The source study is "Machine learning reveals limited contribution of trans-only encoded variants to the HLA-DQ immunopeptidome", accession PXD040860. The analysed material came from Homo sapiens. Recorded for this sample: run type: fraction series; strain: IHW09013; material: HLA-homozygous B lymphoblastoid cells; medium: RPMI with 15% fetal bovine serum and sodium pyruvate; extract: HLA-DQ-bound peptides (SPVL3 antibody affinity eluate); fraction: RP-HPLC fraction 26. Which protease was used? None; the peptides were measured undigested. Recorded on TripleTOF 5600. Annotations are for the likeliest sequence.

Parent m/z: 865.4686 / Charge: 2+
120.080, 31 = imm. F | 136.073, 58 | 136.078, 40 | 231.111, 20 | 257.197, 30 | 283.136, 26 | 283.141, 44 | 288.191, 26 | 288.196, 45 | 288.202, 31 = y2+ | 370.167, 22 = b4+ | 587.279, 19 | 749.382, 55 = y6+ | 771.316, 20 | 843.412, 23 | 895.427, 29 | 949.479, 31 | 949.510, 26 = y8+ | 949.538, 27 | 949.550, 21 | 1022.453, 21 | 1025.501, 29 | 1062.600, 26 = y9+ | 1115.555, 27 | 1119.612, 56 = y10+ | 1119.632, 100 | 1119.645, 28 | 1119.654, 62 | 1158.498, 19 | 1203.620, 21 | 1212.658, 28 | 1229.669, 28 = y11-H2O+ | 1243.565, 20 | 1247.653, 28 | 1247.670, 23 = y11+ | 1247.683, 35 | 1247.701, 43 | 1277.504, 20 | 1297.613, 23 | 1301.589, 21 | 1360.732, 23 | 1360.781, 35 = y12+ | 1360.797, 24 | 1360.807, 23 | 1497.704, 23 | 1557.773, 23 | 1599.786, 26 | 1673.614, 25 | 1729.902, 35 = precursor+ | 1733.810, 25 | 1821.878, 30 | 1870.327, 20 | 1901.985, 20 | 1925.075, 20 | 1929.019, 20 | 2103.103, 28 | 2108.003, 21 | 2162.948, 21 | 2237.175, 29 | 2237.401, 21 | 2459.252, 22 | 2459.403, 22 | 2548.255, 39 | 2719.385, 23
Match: SPGQLQGLSIFAQDLR
Chance of being right: 90%
Modified residues: none
Molecular formula: C76H124N22O24
Calculated monoisotopic mass: 1728.9159 Da
Cleavages seen: 7 of 15
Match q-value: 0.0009
Taxon: Homo sapiens
Observed mass: 1728.923 Da
Residues whose order the peaks leave open: S1-Q4, S9-I10, F11-D14, L15-R16